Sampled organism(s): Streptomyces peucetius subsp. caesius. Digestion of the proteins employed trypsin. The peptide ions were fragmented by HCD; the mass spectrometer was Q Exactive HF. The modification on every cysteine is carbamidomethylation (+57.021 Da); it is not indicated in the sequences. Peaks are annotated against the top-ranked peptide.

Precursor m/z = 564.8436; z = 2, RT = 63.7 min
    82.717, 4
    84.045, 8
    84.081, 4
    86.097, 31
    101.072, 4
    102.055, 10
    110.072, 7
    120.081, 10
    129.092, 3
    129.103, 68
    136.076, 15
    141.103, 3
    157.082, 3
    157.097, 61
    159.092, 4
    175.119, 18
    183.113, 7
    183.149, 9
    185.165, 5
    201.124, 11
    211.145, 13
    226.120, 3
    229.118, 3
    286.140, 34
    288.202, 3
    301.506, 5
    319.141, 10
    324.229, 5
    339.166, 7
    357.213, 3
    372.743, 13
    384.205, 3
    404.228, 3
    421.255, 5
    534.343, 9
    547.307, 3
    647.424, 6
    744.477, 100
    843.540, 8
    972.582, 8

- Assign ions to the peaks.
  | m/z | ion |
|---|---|
| 84.045 | immonium E-H2O |
| 86.097 | immonium L/I |
| 102.055 | immonium E |
| 120.081 | immonium F |
| 129.103 | a2 |
| 157.097 | b2 |
| 175.119 | y1 |
| 183.149 | int PL-CO |
| 201.124 | int VE-CO |
| 211.145 | int PL |
| 229.118 | int VE |
| 286.140 | b3 |
| 324.229 | int PLL |
| 372.743 | y6^2+ |
| 404.228 | y3-NH3 |
| 421.255 | y3 |
| 534.343 | y4 |
| 647.424 | y5 |
| 744.477 | y6 |
| 843.540 | y7 |
| 972.582 | y8 |

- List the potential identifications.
  1) GVEVPLLFVR, 0.99

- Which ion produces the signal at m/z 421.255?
  Peak m/z 421.255 -> y3: the last 3 residues (FVR), charge 1+.

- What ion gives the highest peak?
  The peak at m/z 744.477 belongs to y6, i.e. the last 6 residues (PLLFVR), charge 1+.

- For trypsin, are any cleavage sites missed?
  No site was missed.

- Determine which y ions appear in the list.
  y1, y3, y4, y5, y6, y7 and y8.